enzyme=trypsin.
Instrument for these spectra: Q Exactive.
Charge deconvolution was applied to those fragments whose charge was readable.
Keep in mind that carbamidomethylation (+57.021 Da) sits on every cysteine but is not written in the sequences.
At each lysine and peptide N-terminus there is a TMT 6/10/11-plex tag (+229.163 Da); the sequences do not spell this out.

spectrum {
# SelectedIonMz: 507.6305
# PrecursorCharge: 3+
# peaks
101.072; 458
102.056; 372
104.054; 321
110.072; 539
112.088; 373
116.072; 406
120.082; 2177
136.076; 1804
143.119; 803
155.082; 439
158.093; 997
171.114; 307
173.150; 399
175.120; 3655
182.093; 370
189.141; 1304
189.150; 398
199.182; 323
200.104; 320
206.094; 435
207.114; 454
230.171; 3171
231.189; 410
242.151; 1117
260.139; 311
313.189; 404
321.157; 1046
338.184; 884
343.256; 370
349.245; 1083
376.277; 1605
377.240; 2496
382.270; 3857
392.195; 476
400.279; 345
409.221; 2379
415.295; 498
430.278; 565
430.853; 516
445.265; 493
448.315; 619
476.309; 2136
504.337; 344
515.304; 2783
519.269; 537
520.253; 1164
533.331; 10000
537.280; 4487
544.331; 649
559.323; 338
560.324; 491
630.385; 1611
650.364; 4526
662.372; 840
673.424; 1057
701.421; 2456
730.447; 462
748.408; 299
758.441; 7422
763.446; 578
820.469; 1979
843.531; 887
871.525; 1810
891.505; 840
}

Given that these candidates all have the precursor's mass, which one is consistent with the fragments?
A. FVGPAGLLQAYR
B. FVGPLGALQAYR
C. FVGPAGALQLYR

A. Per candidate, the matched b and y ions number 15 for A, 11 for B and 11 for C.

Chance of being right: 99%
Peak assignments:
| m/z | ion |
|---|---|
| 101.072 | Imm-Q |
| 112.088 | Imm-R-NH3 |
| 120.082 | Imm-F |
| 136.076 | Imm-Y |
| 143.119 | int(GL-CO) |
| 155.082 | int(GP) |
| 158.093 | y1-NH3+ |
| 171.114 | int(GL) |
| 175.120 | y1+ |
| 200.104 | int(QA) |
| 230.171 | cleaved tag |
| 242.151 | int(LQ) |
| 313.189 | int(LQA) |
| 321.157 | y2-NH3+ |
| 338.184 | y2+ |
| 349.245 | a1+ |
| 377.240 | b1+ |
| 392.195 | y3-NH3+ |
| 409.221 | y3+ |
| 448.315 | a2+ |
| 476.309 | b2+ |
| 519.269 | y4-H2O+ |
| 520.253 | y4-NH3+ |
| 533.331 | b3+ |
| 537.280 | y4+ |
| 630.385 | b4+ |
| 650.364 | y5+ |
| 673.424 | a5+ |
| 701.421 | b5+ |
| 730.447 | a6+ |
| 758.441 | b6+ |
| 763.446 | y6+ |
| 820.469 | y7+ |
| 843.531 | a7+ |
| 871.525 | b7+ |
| 891.505 | y8+ |